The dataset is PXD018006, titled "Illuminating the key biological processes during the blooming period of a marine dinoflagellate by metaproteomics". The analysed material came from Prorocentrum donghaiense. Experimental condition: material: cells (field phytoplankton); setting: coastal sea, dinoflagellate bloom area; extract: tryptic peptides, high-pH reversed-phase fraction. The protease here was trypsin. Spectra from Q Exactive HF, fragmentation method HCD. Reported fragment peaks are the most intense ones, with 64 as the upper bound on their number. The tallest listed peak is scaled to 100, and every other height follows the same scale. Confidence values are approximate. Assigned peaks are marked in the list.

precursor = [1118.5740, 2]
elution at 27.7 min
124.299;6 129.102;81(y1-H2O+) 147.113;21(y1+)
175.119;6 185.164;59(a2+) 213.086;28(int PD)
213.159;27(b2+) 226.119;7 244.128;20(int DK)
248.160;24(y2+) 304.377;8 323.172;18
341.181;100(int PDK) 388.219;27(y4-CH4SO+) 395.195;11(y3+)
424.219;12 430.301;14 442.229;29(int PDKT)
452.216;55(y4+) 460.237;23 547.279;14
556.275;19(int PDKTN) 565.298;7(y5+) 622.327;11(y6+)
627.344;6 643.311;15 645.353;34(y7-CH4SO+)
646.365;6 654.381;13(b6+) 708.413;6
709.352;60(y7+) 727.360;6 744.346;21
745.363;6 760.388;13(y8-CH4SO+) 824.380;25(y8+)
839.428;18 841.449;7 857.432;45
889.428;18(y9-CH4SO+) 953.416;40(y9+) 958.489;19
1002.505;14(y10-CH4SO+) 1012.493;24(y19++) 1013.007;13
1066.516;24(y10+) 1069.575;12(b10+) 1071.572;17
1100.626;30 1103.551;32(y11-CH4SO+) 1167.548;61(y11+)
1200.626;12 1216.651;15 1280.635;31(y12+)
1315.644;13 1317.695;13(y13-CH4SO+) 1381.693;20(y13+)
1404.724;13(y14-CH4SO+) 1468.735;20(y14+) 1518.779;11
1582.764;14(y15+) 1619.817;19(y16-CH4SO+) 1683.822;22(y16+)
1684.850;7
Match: IVPDKTNSTITIEDSGIGM[Oxidation]TK 99%
Formula: C94H162N24O36S; Theoretical neutral mass: 2235.1304 Da; Explained intensity: 73%; Bonds covered: 17 of 20; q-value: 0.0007; Neutral mass: 2235.133 Da; Order not shown by the fragments: I1-V2, P3-K5